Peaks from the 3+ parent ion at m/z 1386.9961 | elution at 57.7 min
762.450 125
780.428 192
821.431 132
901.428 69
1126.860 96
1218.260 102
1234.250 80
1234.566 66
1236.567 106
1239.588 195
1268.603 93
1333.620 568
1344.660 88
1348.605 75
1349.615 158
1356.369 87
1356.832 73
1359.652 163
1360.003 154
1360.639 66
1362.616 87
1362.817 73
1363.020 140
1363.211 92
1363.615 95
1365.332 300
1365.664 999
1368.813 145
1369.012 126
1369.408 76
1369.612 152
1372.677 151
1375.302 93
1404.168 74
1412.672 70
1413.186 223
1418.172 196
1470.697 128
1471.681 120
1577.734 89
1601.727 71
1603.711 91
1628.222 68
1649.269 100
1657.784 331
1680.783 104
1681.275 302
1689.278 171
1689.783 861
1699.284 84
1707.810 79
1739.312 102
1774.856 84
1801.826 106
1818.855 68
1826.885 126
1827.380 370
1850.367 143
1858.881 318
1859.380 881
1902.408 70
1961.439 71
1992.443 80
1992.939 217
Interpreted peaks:
1236.567 y11
1333.620 y12 +P
1470.697 y13 +H
1601.727 y14 +M
1801.826 y16 +SI
901.428 y16²⁺
1859.380 y35²⁺
780.428 b9
1628.222 b32²⁺
1992.939 b39²⁺
1681.275 y31-H2O²⁺
1850.367 y35-H2O²⁺
1826.885 b36-H2O²⁺
1827.380 b36-NH3²⁺
1365.664 precursor-CH4SO³⁺
Possible identities:
1) SGPLSPAAVP[Oxidation]GNQM[Oxidation]PPRPPSGQSDSIMHPSMNQSSIAQDR (confidence 30%)
Measured neutral mass: 4157.966 Da

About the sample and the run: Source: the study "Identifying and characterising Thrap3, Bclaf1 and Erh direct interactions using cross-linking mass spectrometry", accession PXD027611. The sample was prepared from Mus musculus. Sample conditions: strain: mouse embryonic stem cells; material: nuclear extract; treatment: DSSO cross-linking; extract: anti-ARID1A immunoprecipitation, high-pH reversed-phase fractionated. Digested with trypsin. Recorded with CID fragmentation (instrument: Orbitrap Fusion Lumos).